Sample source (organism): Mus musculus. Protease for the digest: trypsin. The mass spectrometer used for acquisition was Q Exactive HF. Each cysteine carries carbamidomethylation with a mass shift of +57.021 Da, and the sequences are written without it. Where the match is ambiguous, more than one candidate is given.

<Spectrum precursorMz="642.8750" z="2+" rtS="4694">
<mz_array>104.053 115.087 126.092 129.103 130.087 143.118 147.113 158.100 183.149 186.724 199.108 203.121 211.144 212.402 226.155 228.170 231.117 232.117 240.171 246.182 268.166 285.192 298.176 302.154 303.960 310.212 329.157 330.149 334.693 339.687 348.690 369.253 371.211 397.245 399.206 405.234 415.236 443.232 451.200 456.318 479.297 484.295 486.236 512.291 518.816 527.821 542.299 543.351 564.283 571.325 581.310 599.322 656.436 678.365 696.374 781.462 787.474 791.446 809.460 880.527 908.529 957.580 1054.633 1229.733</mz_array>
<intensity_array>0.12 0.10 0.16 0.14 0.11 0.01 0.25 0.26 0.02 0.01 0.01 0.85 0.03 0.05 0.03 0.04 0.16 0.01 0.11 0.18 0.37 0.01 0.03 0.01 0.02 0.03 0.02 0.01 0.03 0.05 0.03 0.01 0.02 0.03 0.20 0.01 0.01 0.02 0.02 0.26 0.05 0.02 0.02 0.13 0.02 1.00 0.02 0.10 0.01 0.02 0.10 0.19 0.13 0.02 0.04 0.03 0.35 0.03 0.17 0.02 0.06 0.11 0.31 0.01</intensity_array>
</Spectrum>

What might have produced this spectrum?
MVPK(+42.01)MLSPLVK
Probability correct: 0.99

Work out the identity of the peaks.
527.821 [y9^2], 203.121 [a2], 268.166 [int(PK(+42.01))], 787.474 [y7], 1054.633 [y9], 456.318 [y4], 147.113 [y1], 399.206 [int(PK(+42.01)M)], 599.322 [int(PK(+42.01)MLS)], 246.182 [y2], 231.117 [b2], 126.092 [immonium K(ac)-NH3], 129.103 [y1-H2O], 512.291 [int(PK(+42.01)ML)], 656.436 [y6], 104.053 [immonium M], 957.580 [y8], 240.171 [int(PK(+42.01)-CO)], 130.087 [y1-NH3], 543.351 [y5], 479.297 [y8^2], 696.374 [int(PK(+42.01)MLSP)], 228.170 [y2-H2O], 310.212 [int(PLV)], 211.144 [int(PL)], 397.245 [int(SPLV)], 298.176 [int(LSP)], 183.149 [int(PL-CO)], 518.816 [y9-H2O^2], 415.236 [int(K(+42.01)ML)], 302.154 [int(K(+42.01)M)], 143.118 [immonium K(ac)]